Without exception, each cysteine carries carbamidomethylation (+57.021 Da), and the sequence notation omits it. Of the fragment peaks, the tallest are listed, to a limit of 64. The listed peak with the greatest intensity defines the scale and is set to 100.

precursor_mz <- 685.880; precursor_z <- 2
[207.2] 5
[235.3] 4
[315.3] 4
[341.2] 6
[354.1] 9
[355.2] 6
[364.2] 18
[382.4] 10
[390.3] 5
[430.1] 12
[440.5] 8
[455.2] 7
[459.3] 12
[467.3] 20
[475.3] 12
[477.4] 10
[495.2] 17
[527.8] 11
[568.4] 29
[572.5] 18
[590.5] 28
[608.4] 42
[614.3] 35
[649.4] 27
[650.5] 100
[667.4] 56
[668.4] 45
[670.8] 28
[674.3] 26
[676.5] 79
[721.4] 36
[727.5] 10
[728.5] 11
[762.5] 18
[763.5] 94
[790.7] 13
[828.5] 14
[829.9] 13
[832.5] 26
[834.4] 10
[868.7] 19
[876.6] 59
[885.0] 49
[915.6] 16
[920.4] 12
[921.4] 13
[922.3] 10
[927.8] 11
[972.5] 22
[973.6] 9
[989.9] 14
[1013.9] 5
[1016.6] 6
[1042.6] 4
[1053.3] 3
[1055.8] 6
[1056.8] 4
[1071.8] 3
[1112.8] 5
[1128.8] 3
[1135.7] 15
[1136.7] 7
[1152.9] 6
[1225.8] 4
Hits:
1) MSYLLLPLDSSK(+4.03) | confident, 99%
Modified residues: a SILAC label on K12; Elemental formula: C62H99[2H]4N13O19S; Monoisotopic mass: 1369.7465 Da; Backbone bonds with an ion: 3 of 11; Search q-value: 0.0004; Source protein: Myotubularin-related protein 5 (SBF1, O95248); Neutral mass: 1369.745 Da; Residues whose order the peaks leave open: M1-L4, P7-K12
What each peak is: 354.1 -> a3; 364.2 -> b3-H2O; 382.4 -> b3 or y7²⁺; 467.3 -> a4; 477.4 -> b4-H2O; 495.2 -> b4; 590.5 -> b5-H2O; 608.4 -> b5; 650.5 -> y6; 676.5 -> p-H2O²⁺; 721.4 -> b6; 763.5 -> y7; 876.6 -> y8

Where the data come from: Sample from Homo sapiens. Conditions of this sample: strain: Flp-In T-REx 293; material: cells; time: 3 h induction. Proteolysis was carried out with trypsin. Recorded on LTQ Orbitrap Elite. MS2 resolution: low (0.5 m/z tolerance).